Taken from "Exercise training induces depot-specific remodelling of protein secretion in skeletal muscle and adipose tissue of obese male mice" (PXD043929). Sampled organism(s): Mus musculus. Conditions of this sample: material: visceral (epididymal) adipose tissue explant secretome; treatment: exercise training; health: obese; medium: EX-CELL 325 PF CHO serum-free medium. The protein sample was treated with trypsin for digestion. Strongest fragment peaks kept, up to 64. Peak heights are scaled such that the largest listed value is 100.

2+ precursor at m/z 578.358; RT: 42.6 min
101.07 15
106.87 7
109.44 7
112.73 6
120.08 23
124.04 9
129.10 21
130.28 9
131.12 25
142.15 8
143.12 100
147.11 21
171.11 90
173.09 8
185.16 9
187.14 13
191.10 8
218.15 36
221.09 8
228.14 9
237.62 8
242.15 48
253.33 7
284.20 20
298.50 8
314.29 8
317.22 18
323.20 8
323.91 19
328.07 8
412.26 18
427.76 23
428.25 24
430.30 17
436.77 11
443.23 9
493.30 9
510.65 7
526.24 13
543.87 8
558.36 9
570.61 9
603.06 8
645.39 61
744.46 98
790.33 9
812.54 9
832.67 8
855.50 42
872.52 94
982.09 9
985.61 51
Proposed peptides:
1. AVIQVSQIVAK - 99%
PTMs: none
Intensity explained: 75%
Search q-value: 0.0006
Source protein: L-xylulose reductase (Dcxr, Q91X52)
Taxon: Mus musculus
Observed mass: 1154.701 Da
Ions assigned: 101.07: imm. Q, 129.10: y1-H2O, 143.12: a2, 147.11: y1, 171.11: b2, 218.15: y2, 228.14: int QV, 242.15: int IQ, 284.20: b3, 317.22: y3, 323.20: y6 2+, 412.26: b4, 427.76: y8-H2O 2+, 428.25: y8-NH3 2+, 430.30: y4, 436.77: y8 2+, 443.23: int QVSQ, 493.30: y9 2+, 558.36: y5, 645.39: y6, 744.46: y7, 855.50: y8-NH3, 872.52: y8, 985.61: y9